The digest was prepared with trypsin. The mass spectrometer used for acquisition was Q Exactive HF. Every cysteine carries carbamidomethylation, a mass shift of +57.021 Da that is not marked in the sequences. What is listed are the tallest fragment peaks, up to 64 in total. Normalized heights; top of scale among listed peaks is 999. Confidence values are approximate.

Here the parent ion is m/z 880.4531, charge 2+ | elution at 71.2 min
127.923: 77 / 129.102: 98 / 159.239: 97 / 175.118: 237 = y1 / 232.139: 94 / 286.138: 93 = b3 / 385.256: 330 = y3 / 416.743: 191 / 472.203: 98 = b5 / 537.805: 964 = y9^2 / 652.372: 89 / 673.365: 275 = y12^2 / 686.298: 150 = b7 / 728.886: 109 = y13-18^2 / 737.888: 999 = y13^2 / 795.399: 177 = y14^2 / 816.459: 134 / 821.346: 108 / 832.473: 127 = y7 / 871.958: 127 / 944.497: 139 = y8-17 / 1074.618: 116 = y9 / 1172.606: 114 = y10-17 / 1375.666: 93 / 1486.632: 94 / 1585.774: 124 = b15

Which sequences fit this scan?
VADEGVDLEYGARPLR
Estimated confidence: 99%
Other possibilities: n/a